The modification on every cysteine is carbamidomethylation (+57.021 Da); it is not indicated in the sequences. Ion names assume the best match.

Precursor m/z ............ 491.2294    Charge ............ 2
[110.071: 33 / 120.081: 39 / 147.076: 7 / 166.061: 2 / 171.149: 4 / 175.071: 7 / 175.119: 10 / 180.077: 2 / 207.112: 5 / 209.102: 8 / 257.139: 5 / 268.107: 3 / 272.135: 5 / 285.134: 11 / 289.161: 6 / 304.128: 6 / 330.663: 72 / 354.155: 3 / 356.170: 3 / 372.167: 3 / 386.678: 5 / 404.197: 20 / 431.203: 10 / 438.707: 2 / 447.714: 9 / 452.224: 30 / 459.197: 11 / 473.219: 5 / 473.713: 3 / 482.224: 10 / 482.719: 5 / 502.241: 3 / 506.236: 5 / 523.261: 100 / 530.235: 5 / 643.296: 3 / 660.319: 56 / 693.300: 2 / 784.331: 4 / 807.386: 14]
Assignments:
ion	m/z
y1	175.12
y2	289.16
y3	452.22
y4	523.26
y5	660.32
y5^2	330.66
y6	807.39
y6^2	404.20
y7^2	447.71
b2	175.07
b4	459.20
b5	530.24
b6	693.30
y2-NH3	272.14
y4-NH3	506.24
y5-NH3	643.30
y7-H2O^2	438.71
b3-H2O	304.13
a2	147.08
a4	431.20
a5	502.24
precursor-H2O^2	482.22
precursor-NH3^2	482.72
int. HA	209.10
int. FH-CO	257.14
int. FH	285.13
int. SFH-H2O	354.16
int. FHA	356.17
int. SFH	372.17
imm H	110.07
imm F	120.08
Peptide call: SSFHAYNR
ID confidence: very strong
Chemical formula: C43H60N14O13
Calculated mass: 980.4464 Da
Error: -2.2 ppm
Bond coverage: 7 of 7
Protein's organism: Homo sapiens
Precursor neutral mass: 980.444 Da
Stretches of unproven order: none

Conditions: Derived from Homo sapiens. The data were collected using HCD fragmentation.